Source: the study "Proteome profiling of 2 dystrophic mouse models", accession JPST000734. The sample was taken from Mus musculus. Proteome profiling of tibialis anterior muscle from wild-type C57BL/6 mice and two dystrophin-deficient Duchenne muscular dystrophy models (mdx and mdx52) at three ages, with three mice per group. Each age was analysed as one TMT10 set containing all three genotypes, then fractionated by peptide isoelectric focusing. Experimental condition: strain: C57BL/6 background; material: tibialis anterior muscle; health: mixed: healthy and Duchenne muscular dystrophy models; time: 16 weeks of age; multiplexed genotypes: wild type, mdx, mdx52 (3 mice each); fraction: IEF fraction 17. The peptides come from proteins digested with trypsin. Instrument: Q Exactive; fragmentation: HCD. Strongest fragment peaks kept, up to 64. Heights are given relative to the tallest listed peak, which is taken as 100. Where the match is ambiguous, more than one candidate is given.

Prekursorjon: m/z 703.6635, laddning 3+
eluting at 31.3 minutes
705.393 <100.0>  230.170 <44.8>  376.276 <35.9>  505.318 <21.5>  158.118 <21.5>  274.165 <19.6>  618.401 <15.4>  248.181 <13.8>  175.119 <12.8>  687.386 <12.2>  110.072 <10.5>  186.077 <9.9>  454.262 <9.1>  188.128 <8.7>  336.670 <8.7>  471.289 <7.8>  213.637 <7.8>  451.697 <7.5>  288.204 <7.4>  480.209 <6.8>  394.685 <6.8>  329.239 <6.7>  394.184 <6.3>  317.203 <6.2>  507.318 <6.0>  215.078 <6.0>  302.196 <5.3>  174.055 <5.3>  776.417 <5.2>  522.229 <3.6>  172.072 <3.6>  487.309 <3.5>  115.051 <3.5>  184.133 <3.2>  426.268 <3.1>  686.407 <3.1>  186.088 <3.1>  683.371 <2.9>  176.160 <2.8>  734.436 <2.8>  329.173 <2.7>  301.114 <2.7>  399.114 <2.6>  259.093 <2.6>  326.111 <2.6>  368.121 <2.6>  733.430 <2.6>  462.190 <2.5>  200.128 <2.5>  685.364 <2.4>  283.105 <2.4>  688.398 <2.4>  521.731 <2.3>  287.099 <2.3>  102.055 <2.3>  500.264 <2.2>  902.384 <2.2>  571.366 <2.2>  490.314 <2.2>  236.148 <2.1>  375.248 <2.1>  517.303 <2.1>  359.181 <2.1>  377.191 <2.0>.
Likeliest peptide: (+229.16)-SHW(+31.99)DDGTNDSDLEK(+229.16)
Assignment confidence: 0.90
Formula: C82[13C]8H135N21[15N]2O35; Calculated monoisotopic mass: 2107.9700 Da; Error: -0.6 ppm; Bond coverage: 10 of 13; Protein's organism: Mus musculus; Stretches of unproven order: T7-S10
Peak assignments: y1 376.276; y2 505.318; y3 618.401; y4 733.430; b1 317.203; b2 454.262; b3++ 336.670; b4++ 394.184; b5 902.384; b5++ 451.697; b6++ 480.209; y2-H2O 487.309; b7-H2O++ 521.731; a2 426.268; E immonium 102.055; H immonium 110.072; whole tag 230.170